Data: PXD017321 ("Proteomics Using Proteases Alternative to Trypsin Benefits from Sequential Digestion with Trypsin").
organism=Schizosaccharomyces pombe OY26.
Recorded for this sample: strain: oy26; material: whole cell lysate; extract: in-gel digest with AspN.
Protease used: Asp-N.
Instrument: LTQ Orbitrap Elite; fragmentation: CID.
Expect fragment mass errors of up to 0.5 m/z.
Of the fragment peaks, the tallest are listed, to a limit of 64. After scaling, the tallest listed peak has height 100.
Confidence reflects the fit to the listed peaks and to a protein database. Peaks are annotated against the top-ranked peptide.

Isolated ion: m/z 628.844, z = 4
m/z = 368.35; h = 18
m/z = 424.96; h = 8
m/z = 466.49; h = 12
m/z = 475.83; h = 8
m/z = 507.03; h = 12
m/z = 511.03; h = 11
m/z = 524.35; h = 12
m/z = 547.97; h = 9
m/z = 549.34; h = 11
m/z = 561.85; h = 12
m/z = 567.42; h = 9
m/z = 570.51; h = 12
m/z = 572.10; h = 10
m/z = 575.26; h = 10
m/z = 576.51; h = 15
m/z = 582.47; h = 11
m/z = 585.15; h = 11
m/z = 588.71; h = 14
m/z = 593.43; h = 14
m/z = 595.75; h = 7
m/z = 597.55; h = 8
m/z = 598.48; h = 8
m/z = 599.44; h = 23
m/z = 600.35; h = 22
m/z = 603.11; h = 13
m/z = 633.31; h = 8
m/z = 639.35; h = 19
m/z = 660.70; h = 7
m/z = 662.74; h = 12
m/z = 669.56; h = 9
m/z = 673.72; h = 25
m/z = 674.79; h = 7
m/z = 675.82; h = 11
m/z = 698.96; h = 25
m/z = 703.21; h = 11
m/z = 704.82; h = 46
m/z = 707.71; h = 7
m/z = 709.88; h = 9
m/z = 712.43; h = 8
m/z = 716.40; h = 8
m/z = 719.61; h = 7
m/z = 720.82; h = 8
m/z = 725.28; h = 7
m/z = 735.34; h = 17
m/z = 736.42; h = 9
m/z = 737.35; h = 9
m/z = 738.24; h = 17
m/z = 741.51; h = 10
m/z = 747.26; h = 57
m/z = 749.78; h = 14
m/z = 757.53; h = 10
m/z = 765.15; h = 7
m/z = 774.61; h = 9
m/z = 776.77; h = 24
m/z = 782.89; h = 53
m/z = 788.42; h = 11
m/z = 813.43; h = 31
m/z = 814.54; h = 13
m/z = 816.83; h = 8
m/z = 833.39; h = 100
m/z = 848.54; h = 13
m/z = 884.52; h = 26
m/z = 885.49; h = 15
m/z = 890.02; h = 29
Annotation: 524.35 -> y4, 813.43 -> y7, 884.52 -> y8, 782.89 -> y14²⁺, 833.39 -> y15²⁺, 704.82 -> y19³⁺, 735.34 -> b7, 368.35 -> b7²⁺, 848.54 -> b8, 424.96 -> b8²⁺, 511.03 -> b10²⁺, 669.56 -> b13²⁺, 736.42 -> b7 isotope, 814.54 -> y7 isotope, 885.49 -> y8 isotope
Plausible peptides:
1. DASKPVHLTAFLGYKAGMTHIVR - very high
Calculated mass: 2511.3420 Da
Matched intensity: 38%
Bonds covered: 9 of 22
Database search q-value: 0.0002
Precursor neutral mass: 2511.347 Da